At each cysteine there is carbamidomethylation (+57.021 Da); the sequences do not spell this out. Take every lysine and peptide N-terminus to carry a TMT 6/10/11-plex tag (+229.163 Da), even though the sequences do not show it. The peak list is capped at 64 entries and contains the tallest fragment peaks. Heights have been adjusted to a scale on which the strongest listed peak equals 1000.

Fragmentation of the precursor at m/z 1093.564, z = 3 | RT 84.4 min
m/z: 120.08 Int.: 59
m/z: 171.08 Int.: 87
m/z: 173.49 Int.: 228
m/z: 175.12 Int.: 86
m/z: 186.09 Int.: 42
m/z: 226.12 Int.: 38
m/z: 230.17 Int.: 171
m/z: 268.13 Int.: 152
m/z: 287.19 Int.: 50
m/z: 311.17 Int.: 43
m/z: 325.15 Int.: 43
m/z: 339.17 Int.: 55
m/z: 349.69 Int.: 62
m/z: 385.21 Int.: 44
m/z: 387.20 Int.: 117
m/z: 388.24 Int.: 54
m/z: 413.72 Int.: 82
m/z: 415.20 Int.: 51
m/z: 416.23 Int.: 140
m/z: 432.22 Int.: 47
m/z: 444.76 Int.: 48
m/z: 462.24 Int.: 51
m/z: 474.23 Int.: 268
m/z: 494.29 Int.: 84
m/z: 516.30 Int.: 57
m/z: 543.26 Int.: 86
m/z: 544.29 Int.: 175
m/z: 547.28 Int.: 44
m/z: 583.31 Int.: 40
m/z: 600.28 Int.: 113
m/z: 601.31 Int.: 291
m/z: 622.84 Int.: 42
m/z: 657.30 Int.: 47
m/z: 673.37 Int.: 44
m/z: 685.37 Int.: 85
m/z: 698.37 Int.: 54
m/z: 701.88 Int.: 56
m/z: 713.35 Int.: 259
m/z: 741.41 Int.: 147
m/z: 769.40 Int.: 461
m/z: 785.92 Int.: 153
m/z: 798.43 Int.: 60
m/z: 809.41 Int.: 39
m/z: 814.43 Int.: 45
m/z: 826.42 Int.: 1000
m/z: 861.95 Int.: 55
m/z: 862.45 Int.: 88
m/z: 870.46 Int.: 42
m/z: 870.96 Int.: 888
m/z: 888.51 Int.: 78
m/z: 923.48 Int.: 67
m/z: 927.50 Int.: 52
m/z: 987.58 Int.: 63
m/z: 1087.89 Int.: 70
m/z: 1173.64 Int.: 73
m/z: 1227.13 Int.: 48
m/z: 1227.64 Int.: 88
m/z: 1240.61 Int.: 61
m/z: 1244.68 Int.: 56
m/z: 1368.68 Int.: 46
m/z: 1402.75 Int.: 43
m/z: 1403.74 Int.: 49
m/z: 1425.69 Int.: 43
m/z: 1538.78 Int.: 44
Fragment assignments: 175.12 -> y1+ +R, 474.23 -> y4+ +P[Oxidation]GE, 888.51 -> y6+ +GK, 444.76 -> y6++, 987.58 -> y7+ +V, 494.29 -> y7++, 1173.64 -> y9+ +GE, 1244.68 -> y10+ +A, 622.84 -> y10++, 673.37 -> y11++ +T, 1402.75 -> y12+ +G, 701.88 -> y12++, 785.92 -> y14++ +PA, 814.43 -> y15++ +G, 870.96 -> y16++ +P[Oxidation], 927.50 -> y17++ +L, 1227.13 -> y23++, 287.19 -> b1+ +G, 416.23 -> b2+ +E, 544.29 -> b3+ +Q, 601.31 -> b4+ +G, 698.37 -> b5+ +P, 769.40 -> b6+ +A, 826.42 -> b7+ +G, 923.48 -> b8+ +P, 1240.61 -> b11+ +P[Oxidation]GF, 1368.68 -> b12+ +Q, 1425.69 -> b13+ +G, 1538.78 -> b14+ +L, 861.95 -> y16-H2O++, 862.45 -> y16-NH3++, 583.31 -> b4-H2O+, 388.24 -> a2+, 516.30 -> a3+, 741.41 -> a6+, 798.43 -> a7+, 1087.89 -> prec-NH3+++, 171.08 -> internal P[Oxidation]G, 186.09 -> internal QG, 226.12 -> internal GPA, 268.13 -> internal GPP[Oxidation], 325.15 -> internal GPP[Oxidation]G, 339.17 -> internal AGPP[Oxidation], 415.20 -> internal PP[Oxidation]GF, 543.26 -> internal PP[Oxidation]GFQ, 600.28 -> internal PP[Oxidation]GFQG, 120.08 -> immonium F, 230.17 -> whole tag, 1227.64 -> y23++ iso1
Call: GEQGPAGPP[Oxidation]GFQGLP[Oxidation]GPAGTAGEVGKP[Oxidation]GER
Certainty: likely, 75%
Next best: another sequence or form, unlikely, 25%

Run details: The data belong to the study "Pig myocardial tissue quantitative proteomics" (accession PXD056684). Biological source: Sus scrofa domesticus. Experimental condition: strain: Large White; material: myocardial tissue. The enzyme used for digestion was trypsin. Data were collected with HCD fragmentation on Orbitrap Fusion.